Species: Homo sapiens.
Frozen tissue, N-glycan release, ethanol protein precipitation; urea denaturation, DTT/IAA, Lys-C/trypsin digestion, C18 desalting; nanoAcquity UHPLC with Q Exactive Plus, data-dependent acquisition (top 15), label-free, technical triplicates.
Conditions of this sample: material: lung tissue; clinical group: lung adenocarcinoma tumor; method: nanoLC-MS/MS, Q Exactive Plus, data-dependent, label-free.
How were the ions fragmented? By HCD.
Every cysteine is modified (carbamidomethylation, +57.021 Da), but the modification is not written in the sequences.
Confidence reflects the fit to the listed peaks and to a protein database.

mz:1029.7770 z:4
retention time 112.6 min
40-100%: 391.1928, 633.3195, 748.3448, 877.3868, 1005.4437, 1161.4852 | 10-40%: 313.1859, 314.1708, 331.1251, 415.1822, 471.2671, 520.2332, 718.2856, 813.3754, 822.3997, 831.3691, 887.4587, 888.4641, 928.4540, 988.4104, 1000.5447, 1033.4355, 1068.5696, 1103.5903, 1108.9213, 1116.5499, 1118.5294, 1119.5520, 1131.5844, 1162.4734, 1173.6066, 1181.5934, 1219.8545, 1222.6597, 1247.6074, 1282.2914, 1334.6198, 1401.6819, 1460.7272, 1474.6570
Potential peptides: {"ARVEEEAAQKNM[Oxidation]ALKKIRELESQISELQEDLESER": "about even"}
Observed mass: 4115.079 Da
Annotated peaks:
y3: 391.1928
y4: 520.2332
y5: 633.3195
y6: 748.3448
y7: 877.3868
y8-NH3: 988.4104
y8: 1005.4437
y9: 1118.5294